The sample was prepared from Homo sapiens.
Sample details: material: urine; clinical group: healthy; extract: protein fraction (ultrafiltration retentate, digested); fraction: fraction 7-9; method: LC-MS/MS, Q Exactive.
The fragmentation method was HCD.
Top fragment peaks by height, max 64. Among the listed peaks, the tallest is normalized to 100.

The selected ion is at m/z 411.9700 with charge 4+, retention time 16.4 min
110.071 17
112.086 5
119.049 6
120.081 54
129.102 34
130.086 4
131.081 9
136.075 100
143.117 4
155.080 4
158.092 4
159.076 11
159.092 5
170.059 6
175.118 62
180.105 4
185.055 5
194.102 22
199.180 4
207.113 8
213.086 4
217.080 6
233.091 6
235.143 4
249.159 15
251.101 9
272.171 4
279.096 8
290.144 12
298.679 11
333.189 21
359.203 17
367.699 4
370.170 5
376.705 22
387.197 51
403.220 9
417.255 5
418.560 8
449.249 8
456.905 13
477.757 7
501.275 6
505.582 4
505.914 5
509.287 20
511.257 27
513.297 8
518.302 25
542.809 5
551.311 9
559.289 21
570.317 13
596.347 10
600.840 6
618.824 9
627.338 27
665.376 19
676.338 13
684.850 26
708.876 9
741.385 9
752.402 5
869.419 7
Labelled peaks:
* 175.118 = y1
* 290.144 = y2
* 387.197 = y3
* 194.102 = y3 2+
* 741.385 = y7
* 449.249 = y8 2+
* 513.297 = y9 2+
* 570.317 = y10 2+
* 627.338 = y11 2+
* 418.560 = y11 3+
* 684.850 = y12 2+
* 456.905 = y12 3+
* 511.257 = y13 3+
* 158.092 = y1-NH3
* 370.170 = y3-NH3
* 618.824 = y11-NH3 2+
* 676.338 = y12-NH3 2+
* 249.159 = a2
* 213.086 = int PD
* 251.101 = int YD-CO
* 279.096 = int YD
* 112.086 = Imm-R-NH3
* 136.075 = Imm-Y
Peptide: IYDNNKRPSGIPDR
Chance of being right: 90%
PTMs: none
Elemental formula: C70H113N23O23
Monoisotopic mass: 1643.8380 Da
Bonds covered: 10 of 13
Protein: Immunoglobulin lambda variable 1-51 (IGLV1-51, P01701)
Position in protein: 68-81
Order not shown by the fragments: P8-I11